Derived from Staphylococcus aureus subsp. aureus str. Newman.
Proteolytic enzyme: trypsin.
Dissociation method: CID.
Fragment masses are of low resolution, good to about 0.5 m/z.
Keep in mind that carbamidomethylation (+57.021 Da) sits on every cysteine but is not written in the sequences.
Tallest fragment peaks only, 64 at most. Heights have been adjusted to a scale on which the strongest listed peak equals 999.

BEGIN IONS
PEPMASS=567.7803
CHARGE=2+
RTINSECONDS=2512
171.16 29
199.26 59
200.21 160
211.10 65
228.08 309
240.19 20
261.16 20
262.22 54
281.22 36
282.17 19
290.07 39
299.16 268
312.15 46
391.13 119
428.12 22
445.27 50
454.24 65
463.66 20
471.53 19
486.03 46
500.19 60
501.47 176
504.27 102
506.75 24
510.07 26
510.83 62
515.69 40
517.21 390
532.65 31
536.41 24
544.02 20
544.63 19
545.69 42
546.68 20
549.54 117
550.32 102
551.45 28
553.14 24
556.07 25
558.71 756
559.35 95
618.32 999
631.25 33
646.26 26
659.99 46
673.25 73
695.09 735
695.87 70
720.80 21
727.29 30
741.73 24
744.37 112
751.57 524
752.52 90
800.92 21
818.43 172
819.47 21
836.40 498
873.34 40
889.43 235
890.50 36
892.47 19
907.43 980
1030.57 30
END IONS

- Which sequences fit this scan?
  NLAW[Dioxidation]NIESR 0.90

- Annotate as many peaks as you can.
  618.32: y5
907.43: y7
558.71: precursor-H2O 2+
836.40: y6
517.21: b4
228.08: b2
299.16: b3
889.43: y7-H2O
818.43: y6-H2O
200.21: a2
391.13: y3
744.37: b6
504.27: y4
454.24: y7 2+
211.10: b2-NH3
510.83: y8 2+
500.19: b4-NH3
262.22: y2
873.34: b7
890.50: y7-H2O isotope
281.22: b3-H2O
631.25: b5
727.29: b6-NH3
819.47: y6-H2O isotope